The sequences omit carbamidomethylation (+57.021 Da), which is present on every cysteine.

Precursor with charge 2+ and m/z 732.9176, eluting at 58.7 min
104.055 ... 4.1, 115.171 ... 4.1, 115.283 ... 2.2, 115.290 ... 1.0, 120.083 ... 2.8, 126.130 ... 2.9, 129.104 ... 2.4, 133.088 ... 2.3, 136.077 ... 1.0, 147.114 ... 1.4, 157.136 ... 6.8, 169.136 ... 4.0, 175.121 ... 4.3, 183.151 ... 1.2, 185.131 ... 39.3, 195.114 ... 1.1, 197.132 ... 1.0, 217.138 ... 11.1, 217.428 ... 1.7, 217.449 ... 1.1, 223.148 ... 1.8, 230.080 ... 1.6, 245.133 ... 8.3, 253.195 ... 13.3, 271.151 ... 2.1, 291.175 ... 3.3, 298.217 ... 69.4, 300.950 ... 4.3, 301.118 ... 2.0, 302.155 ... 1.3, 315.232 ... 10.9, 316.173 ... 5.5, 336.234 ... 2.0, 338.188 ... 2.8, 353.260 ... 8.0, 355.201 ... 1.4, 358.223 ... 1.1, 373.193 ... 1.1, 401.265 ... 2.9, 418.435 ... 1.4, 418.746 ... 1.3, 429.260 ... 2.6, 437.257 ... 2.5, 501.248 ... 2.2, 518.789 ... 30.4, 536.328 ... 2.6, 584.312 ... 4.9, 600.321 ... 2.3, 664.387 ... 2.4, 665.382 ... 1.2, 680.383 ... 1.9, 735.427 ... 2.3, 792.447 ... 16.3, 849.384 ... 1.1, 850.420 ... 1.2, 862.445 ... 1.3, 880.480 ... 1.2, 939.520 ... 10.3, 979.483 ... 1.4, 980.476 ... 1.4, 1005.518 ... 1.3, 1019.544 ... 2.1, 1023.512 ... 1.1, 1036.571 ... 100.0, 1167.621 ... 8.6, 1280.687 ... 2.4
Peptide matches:
  LALMPFGAQVVYR | near certain, 99%
Modified residues: none; Chemical formula: C69H109N17O16S; Mass error: +16.9 ppm; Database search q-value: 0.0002; Measured neutral mass: 1463.821 Da; Order taken from the database: L1-A2
Interpreted peaks:
y1: 175.12
y2: 338.19
y3: 437.26
y4: 536.33
y5: 664.39
y6: 735.43
y7: 792.45
y8: 939.52
y9: 1036.57
y9²⁺: 518.79
y10: 1167.62
y10²⁺: 584.31
b2: 185.13
b3: 298.22
b4: 429.26
y9-NH3: 1019.54
a2: 157.14
a4: 401.27
int(LM-CO): 217.14
int(LM): 245.13
int(PFG): 302.16
int(ALM): 316.17
int(PFGA): 373.19
int(PFGAQV): 600.32
imm. M: 104.06
imm. F: 120.08
imm. Y: 136.08

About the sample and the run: Sample conditions: material: bacterial cells; medium: meat simulation medium; time: exponential growth phase. Digestion: trypsin. How were the spectra acquired? On Q Exactive HF-X, using HCD.